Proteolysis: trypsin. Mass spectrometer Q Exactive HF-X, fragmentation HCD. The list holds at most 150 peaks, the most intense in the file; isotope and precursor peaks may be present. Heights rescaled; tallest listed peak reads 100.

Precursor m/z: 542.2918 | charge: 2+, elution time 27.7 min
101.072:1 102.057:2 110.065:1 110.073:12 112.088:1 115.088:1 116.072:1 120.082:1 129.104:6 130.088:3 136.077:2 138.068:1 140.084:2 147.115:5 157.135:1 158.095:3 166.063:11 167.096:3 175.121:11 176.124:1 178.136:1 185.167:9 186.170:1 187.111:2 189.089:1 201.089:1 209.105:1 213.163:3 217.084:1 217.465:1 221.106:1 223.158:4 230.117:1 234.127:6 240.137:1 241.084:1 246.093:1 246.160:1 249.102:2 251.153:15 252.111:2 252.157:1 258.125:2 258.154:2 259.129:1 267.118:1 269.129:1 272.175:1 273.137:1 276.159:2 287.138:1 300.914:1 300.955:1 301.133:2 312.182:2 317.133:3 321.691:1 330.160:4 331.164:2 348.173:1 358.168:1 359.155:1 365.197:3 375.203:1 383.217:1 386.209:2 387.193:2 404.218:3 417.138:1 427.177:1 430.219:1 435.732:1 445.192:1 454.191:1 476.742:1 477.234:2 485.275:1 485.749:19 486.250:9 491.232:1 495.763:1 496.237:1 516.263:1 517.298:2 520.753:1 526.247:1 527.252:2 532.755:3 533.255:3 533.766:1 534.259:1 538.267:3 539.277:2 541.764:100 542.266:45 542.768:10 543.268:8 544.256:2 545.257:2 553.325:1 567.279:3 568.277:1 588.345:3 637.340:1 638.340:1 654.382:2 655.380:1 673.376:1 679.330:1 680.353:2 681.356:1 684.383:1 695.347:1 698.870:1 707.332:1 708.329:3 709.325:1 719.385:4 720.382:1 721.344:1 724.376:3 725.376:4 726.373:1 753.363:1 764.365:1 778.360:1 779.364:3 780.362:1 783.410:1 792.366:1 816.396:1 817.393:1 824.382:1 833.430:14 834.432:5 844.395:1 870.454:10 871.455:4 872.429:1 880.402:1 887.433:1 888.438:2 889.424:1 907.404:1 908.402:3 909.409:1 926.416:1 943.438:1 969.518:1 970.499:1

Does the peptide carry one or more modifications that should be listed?
None to report.

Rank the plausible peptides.
IHNMAIQEK
Confidence in the match: very strong
Close rivals: -

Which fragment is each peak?
imm. Q	101.072
imm. E	102.057
imm. H	110.073
y1-H2O	129.104
y1-NH3	130.088
y1	147.115
a2	223.158
b2	251.153
b2+i	252.157
y2	276.159
internal NMA	317.133
b3-NH3	348.173
b3	365.197
y3-H2O	386.209
y3-NH3	387.193
y3	404.218
internal NMAI	430.219
internal HNMA	454.191
y8-H2O^2	476.742
y8-NH3^2	477.234
y8^2	485.749
y8^2+i	486.250
b4	496.237
b5	567.279
b5+i	568.277
y5	588.345
y6	719.385
y6+i	720.382
y7-NH3	816.396
y7-NH3+i	817.393
y7	833.430
y7+i	834.432
y8	970.499